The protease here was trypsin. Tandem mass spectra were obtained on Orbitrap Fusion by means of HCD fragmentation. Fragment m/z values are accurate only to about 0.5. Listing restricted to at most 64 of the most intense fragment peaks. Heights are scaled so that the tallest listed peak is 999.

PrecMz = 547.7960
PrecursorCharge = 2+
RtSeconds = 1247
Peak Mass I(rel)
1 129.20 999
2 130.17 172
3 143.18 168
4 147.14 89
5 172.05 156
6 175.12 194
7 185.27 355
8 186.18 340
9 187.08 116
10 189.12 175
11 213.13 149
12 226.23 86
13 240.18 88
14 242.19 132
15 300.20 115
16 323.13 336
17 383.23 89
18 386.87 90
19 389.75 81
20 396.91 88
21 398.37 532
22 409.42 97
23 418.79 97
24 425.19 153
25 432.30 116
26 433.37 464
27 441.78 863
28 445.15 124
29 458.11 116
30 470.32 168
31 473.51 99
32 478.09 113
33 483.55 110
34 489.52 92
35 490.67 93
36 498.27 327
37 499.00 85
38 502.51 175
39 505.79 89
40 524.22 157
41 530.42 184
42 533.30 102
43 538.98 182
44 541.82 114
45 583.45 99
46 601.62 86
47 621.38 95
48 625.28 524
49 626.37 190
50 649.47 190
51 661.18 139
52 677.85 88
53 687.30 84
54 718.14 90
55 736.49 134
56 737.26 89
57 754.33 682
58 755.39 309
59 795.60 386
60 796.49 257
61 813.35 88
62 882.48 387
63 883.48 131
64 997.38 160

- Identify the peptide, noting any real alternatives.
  {"VLKETFSDR": "99%"}

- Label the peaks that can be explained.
  - y1+, 175.12
- a2+, 185.27
- b2+, 213.13
- y7++, 441.78
- b4+, 470.32
- y8++, 498.27
- y4+, 524.22
- p-H2O++, 538.98
- y5+, 625.28
- y5+ M+1, 626.37
- y6+, 754.33
- y6+ M+1, 755.39
- y7+, 882.48
- y7+ M+1, 883.48